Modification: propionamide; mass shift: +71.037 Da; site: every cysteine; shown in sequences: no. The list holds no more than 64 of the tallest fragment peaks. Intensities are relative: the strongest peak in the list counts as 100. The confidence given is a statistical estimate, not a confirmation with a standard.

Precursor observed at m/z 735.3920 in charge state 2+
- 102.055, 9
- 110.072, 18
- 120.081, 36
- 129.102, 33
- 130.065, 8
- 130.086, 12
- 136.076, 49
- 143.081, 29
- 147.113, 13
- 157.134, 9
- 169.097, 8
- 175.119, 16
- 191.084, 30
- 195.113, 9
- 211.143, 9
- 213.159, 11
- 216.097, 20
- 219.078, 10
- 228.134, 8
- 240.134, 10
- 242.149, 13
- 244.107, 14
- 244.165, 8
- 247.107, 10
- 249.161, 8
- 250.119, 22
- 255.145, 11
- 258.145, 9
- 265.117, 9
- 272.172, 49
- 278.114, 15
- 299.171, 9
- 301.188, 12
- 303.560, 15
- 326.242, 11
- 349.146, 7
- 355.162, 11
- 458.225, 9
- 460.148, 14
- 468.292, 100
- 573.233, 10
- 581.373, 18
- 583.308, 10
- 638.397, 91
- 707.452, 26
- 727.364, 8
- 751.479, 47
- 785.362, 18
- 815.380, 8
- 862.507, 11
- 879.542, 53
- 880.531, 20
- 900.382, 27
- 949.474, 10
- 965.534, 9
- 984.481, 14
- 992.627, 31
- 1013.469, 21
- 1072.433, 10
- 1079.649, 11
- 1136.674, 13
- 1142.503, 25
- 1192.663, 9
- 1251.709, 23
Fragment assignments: {"y1": 175.119, "a2": 191.084, "internal-IP": 211.143, "b2": 219.078, "internal-GSI-H2O": 240.134, "internal-IQ": 242.149, "y2-NH3": 255.145, "internal-GSI": 258.145, "y2": 272.172, "internal-QIG": 299.171, "b5-H2O": 460.148, "y4": 468.292, "b6-H2O": 573.233, "y5": 581.373, "y6": 638.397, "y7": 751.479, "y8-NH3": 862.507, "y8": 879.542, "b10-H2O": 984.481, "y9": 992.627, "y10": 1079.649, "y11": 1136.674, "y12": 1251.709}
Best hit: SMDGSIQIGIPVPR [0.99]
Theoretical neutral mass: 1468.7708 Da
Precursor error: -0.9 ppm
Matched intensity: 49%
Cleavages seen: 11 of 13
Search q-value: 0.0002
Protein: Methylcrotonoyl-CoA carboxylase subunit alpha, mitochondrial (MCCC1, E1BGC1)
Organism: Bos taurus
Neutral mass: 1468.769 Da

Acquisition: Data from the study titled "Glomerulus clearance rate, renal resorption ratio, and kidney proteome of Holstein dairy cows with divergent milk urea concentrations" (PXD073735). Source species: Bos taurus. Sample details: strain: German Holstein; material: kidney cortex and medulla; medium: total mixed ration, 15% crude protein. Digestion of the proteins employed trypsin. The instrument in this experiment was Q Exactive HF.